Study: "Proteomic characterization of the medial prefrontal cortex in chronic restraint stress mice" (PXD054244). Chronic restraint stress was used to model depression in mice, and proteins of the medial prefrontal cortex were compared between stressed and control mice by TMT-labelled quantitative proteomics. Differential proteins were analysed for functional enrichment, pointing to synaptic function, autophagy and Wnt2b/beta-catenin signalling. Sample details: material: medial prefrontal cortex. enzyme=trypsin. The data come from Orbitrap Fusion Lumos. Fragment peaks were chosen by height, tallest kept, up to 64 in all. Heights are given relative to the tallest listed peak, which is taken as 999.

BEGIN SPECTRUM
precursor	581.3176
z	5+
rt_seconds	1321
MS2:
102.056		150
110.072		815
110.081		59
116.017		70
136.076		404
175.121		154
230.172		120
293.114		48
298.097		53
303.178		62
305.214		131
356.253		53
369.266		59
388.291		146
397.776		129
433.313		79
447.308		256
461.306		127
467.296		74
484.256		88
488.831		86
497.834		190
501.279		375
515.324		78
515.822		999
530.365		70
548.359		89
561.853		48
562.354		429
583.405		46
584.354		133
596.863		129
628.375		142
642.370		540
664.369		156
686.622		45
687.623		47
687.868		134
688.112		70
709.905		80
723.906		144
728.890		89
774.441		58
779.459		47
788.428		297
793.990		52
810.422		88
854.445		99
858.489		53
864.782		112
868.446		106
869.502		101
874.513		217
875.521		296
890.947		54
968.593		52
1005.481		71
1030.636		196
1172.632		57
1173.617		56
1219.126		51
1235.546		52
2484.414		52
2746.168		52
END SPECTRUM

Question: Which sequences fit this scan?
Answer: (+304.21)-K(+304.21)GVTEC(+57.02)YEC(+57.02)HPK(+304.21)PTQR
Assignment confidence: very high, 99%
Lower-ranked matches: none

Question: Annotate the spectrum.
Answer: 102.06: imm(E) | 110.07: imm(H) | 136.08: imm(Y) | 175.12: y1 | 293.11: YE internal | 298.10: C(+57.02)H internal | 303.18: y2 | 305.21: intact tag | 369.27: b1++ | 397.78: b2++ | 447.31: b3++ | 467.30: y5++ | 484.26: y4-NH3 | 488.83: b4-H2O++ | 497.83: b4++ | 501.28: y4 | 515.82: y6++ | 530.37: PK(+304.21) internal | 562.35: b5++ | 584.35: y7++ | 642.37: b6++ | 664.37: y8++ | 723.91: b7++ | 728.89: y9++ | 788.43: b8++ | 810.42: y10++ | 868.45: b9++ | 1005.48: y13++ | 1030.64: y6